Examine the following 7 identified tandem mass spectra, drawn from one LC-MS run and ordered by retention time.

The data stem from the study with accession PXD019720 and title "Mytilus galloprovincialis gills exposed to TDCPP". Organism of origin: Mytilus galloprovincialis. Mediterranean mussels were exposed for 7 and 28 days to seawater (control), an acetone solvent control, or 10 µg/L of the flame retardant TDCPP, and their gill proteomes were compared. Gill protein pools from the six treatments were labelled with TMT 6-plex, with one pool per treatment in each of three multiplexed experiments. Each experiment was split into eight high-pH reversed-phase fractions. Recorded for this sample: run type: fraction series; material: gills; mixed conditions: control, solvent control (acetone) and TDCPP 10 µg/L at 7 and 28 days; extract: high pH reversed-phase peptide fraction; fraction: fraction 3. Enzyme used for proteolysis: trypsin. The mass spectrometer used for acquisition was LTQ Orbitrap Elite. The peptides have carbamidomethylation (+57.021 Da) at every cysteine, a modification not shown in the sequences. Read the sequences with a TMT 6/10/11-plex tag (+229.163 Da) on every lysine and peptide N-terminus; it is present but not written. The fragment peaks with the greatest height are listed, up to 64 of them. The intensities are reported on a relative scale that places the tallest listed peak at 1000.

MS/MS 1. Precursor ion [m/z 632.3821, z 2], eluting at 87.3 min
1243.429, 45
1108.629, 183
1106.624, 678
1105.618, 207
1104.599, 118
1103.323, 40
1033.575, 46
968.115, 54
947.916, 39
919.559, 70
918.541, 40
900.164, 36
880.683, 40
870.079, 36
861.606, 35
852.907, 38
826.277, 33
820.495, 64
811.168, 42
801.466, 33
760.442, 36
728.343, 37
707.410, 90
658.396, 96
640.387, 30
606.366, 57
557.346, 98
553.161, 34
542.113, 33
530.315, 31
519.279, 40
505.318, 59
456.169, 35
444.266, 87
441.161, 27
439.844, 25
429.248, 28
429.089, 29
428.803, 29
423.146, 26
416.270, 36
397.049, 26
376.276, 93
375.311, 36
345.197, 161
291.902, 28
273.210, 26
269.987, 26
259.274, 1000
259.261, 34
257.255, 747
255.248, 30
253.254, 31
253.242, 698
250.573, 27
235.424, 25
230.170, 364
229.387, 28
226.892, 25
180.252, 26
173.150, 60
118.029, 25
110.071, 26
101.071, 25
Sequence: DVLTTEK
Posterior probability: 90%
Matched peaks: y1 +K (376.28) | y2 +E (505.32) | y3 +T (606.37) | y4 +T (707.41) | y5 +L (820.50) | y6 +V (919.56) | b1 +D (345.20) | b2 +V (444.27) | b3 +L (557.35) | b4 +T (658.40) | b4-H2O (640.39) | a2 (416.27) | intact tag (230.17)

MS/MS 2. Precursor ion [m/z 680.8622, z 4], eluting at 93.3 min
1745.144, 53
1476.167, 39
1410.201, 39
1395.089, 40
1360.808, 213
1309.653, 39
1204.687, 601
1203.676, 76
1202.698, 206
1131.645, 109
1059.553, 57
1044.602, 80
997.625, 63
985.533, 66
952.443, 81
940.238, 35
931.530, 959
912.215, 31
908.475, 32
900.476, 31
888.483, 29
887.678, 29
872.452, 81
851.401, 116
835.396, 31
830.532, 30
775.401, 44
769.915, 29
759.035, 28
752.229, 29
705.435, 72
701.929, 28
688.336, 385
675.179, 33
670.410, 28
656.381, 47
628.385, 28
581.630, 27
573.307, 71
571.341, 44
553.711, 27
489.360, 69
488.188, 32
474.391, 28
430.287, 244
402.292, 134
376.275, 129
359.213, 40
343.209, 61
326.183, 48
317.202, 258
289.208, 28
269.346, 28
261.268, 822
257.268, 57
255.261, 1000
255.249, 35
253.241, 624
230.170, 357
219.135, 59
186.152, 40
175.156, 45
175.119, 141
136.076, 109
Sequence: EVDDYTIRGEDSNPSKIPAR
Posterior probability: 90%
Matched peaks: y1 +R (175.12) | y3 +PA (343.21) | y7 (997.63) | b1 +E (359.21) | b3 +VD (573.31) | b4 +D (688.34) | b5 +Y (851.40) | b6 +T (952.44) | y3-NH3 (326.18) | a2 (430.29) | imm. Y (136.08) | intact tag (230.17)

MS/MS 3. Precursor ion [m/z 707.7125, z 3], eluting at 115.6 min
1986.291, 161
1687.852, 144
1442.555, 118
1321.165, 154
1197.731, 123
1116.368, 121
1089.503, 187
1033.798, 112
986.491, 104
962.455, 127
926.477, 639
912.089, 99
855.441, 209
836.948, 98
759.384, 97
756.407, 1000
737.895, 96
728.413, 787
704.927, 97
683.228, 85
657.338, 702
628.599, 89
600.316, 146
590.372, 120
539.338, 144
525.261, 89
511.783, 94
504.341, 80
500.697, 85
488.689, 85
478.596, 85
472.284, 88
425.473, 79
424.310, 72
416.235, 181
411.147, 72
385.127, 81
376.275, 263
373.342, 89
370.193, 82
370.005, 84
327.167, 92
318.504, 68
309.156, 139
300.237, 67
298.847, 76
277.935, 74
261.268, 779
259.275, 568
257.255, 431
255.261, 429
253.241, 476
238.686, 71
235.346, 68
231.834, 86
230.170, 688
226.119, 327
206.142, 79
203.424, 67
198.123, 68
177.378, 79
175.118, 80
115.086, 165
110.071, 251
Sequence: DAPSGVPQTIADSNYK
Posterior probability: 99%
Matched peaks: y1 +K (376.28) | y2 +Y (539.34) | y5 +DSN (855.44) | y6 +A (926.48) | b2 +DA (416.24) | b4 +PS (600.32) | b5 +G (657.34) | b6 +V (756.41) | a6 (728.41) | int(PQT-H2O) (309.16) | int(PQT) (327.17) | intact tag (230.17)

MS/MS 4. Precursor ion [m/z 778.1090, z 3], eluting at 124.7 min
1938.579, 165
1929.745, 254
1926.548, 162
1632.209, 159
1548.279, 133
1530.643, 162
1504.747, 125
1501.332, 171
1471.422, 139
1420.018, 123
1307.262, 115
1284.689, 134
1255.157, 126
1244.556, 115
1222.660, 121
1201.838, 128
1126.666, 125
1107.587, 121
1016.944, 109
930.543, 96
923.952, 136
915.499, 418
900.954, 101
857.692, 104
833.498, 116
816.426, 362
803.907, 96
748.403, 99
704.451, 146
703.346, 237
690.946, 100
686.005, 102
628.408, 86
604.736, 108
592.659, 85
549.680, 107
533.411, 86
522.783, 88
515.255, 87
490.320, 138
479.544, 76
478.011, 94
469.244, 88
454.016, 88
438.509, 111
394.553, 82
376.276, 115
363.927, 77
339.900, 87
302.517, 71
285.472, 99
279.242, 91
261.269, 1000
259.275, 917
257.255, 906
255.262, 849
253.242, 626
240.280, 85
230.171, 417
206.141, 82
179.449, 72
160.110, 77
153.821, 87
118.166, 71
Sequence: ETENLVLTDRVETLNK
Posterior probability: 90%
Matched peaks: y1 +K (376.28) | y2 +N (490.32) | y4 +TL (704.45) | y5 +E (833.50) | b4 (703.35) | b5 +L (816.43) | b6 +V (915.50) | intact tag (230.17)

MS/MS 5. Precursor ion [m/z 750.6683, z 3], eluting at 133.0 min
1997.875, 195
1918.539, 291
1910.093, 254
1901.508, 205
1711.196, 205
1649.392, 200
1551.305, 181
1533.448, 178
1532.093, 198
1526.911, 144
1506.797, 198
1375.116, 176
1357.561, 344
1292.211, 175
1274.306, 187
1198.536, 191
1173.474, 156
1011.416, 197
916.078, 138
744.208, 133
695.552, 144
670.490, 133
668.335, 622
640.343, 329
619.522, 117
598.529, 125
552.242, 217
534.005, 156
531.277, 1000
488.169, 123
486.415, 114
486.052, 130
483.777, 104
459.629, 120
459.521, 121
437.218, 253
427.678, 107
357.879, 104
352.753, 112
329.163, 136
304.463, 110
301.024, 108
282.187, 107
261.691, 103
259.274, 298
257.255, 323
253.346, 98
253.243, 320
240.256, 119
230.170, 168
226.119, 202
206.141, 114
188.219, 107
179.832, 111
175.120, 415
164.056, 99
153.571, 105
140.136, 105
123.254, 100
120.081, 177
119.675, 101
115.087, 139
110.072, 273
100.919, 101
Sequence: WDHPQMNTACLDDFDR
Posterior probability: 90%
Matched peaks: y1 +R (175.12) | y3 +FD (437.22) | y4 +D (552.24) | y8 (1011.42) | y11 +MNT (1357.56) | b2 +WD (531.28) | b3 +H (668.34) | a3 (640.34) | imm. H (110.07) | imm. F (120.08) | intact tag (230.17)

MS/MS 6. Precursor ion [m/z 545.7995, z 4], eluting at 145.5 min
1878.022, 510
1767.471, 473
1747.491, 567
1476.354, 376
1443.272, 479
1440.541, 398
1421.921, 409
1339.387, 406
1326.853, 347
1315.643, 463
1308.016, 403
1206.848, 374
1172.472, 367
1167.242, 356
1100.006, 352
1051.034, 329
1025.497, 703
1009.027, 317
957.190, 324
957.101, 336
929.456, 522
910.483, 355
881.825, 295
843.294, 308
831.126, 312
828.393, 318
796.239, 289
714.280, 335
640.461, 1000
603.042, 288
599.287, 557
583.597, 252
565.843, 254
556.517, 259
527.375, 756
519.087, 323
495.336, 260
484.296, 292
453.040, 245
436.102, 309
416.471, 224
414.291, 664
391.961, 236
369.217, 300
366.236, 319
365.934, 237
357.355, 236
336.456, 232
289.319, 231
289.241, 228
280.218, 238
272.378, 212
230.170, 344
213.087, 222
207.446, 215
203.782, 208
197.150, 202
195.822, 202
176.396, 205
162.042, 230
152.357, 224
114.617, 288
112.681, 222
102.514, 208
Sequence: IAIIITDGEPTDIDATHR
Posterior probability: 90%
Matched peaks: y5 (599.29) | y9 (1025.50) | b2 +IA (414.29) | b3 +I (527.38) | b4 +I (640.46) | intact tag (230.17)

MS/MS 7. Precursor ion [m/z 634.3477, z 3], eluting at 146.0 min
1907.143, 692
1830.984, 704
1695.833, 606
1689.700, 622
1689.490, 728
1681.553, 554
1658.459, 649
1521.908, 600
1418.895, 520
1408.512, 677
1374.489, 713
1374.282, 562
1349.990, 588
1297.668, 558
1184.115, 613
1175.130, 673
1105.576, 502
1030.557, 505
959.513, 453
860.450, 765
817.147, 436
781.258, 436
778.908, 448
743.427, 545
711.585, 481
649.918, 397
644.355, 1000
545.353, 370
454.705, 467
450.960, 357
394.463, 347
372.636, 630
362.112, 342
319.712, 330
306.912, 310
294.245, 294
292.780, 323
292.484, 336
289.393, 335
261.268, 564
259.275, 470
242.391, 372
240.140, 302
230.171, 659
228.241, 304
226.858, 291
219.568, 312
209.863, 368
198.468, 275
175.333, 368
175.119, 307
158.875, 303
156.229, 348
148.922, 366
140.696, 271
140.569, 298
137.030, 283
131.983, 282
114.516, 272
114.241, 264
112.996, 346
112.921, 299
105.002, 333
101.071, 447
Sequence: GVSNGVQAVEEITNVR
Posterior probability: 90%
Matched peaks: y1 +R (175.12) | y7 (860.45) | y8 +V (959.51) | y9 +A (1030.56) | b5 (644.36) | b6 +V (743.43) | y12-NH3 (1297.67) | imm. Q (101.07) | intact tag (230.17)